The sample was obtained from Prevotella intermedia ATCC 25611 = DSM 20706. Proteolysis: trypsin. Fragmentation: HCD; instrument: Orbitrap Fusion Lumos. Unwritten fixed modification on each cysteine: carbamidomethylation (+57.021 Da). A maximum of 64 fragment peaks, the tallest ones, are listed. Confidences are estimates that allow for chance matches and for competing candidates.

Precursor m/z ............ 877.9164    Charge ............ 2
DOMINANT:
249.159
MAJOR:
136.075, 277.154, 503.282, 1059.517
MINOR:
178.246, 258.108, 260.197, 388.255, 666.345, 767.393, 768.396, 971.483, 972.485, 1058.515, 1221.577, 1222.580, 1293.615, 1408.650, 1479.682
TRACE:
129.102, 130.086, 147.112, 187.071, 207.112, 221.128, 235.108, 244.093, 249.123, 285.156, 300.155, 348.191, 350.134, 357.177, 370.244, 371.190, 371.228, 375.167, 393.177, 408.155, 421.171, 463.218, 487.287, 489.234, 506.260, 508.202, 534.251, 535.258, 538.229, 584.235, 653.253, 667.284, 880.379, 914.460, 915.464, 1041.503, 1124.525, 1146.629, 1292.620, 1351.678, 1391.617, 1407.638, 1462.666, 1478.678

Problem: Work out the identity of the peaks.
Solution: {"y1 +K": 147.112, "y2 +L": 260.197, "y3 +Q": 388.255, "y4 +D": 503.282, "y5 +Y": 666.345, "y6 +T": 767.393, "y7 +F": 914.460, "y8 +G": 971.483, "y9 +S": 1058.515, "y10 +Y": 1221.577, "y11 +A": 1292.620, "y12 +D": 1407.638, "y13 +A": 1478.678, "b2 +YI": 277.154, "b3 +A": 348.191, "b4 +D": 463.218, "b5 +A": 534.251, "y1-18": 129.102, "y1-17": 130.086, "y3-18": 370.244, "y3-17": 371.228, "a2": 249.159, "a5": 506.260, "internal AD": 187.071, "internal AY-28": 207.112, "internal FT-28": 221.128, "internal AY": 235.108, "internal DQ": 244.093, "internal FT": 249.123, "internal ADA": 258.108, "internal IAD": 300.155, "internal DAY": 350.134, "internal DQL": 357.177, "internal IADA": 371.190, "internal SGFT": 393.177, "internal ADAY": 421.171, "internal TYDQ": 508.202, "imm(Y)": 136.075}

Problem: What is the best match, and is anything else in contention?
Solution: YIADAYSGFTYDQLK - almost certain, 99%

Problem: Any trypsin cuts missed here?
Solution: Missed sites: 0.